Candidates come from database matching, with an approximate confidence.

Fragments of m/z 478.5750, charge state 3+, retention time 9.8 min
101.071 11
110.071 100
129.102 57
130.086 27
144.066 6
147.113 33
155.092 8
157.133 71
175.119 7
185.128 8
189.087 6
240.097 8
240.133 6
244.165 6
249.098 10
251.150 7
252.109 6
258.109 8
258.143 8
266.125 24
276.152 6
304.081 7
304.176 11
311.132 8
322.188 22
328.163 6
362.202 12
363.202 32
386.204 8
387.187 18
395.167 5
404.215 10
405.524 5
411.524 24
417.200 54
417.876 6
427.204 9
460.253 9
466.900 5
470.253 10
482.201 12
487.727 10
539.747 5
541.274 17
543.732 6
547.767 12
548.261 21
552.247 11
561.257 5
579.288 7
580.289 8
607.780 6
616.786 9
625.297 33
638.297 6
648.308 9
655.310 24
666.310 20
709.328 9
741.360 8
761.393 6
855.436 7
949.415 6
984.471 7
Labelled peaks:
147.113  y1
276.152  y2
404.215  y3
541.274  y4
655.310  y5
328.163  y5++
855.436  y7
984.471  y8
625.297  y10++
417.200  y10+++
185.128  b2
322.188  b3
579.288  b5
666.310  b6
129.102  y1-H2O
130.086  y1-NH3
258.143  y2-H2O
386.204  y3-H2O
387.187  y3-NH3
638.297  y5-NH3
547.767  y9-H2O++
548.261  y9-NH3++
616.786  y10-NH3++
304.176  b3-H2O
648.308  b6-H2O
761.393  b7-H2O
157.133  a2
240.097  int. QE-H2O
251.150  int. IH
252.109  int. NH
258.109  int. QE
266.125  int. HQ
395.167  int. HQE
482.201  int. HQES
101.071  Imm-Q
110.071  Imm-H
Top hit: AIHQESINHQEK - 99%
Chemical formula: C60H96N20O21
Monoisotopic mass: 1432.7059 Da
Bonds covered: 10 of 11
Observed mass: 1432.703 Da

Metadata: The biological material was derived from Maribacter sp. MAR_2009_72. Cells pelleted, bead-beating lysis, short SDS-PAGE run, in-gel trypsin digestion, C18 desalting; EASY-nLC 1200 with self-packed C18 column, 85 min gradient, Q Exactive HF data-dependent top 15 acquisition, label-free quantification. The sample: strain: MAR_2009_72 (DSM 29384); material: cells; medium: HaHa_100V with 0.3 g/L casamino acids; treatment: galactose; dose: 2 g/L; time: harvest at OD600 0.25. The proteins had been digested by trypsin. Which instrument and fragmentation? Q Exactive HF and HCD.